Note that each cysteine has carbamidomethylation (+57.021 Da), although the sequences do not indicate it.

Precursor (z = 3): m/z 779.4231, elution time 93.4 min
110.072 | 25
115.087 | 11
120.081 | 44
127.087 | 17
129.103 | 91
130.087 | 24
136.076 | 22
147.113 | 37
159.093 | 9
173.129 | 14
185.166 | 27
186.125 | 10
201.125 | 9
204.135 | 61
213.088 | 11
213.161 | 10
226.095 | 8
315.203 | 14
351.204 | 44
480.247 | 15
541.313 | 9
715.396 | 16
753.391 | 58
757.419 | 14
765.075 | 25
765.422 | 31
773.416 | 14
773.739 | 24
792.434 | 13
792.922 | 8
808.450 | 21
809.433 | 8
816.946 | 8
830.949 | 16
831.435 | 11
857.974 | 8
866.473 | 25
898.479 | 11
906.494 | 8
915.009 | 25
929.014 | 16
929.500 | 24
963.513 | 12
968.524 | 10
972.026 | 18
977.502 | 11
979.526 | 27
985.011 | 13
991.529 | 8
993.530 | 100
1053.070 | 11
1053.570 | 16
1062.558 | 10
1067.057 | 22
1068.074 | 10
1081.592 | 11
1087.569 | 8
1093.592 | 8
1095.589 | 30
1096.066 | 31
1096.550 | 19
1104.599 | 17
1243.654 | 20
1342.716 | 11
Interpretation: no reliable match
Neutral mass: 2335.247 Da

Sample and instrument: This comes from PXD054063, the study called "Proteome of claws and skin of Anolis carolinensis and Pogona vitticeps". Organisms in this study: Anolis carolinensis and Pogona vitticeps. Conditions of this sample: material: back skin. The protein sample was treated with trypsin for digestion. The peptide ions were fragmented by HCD; the mass spectrometer was Orbitrap Exploris 480.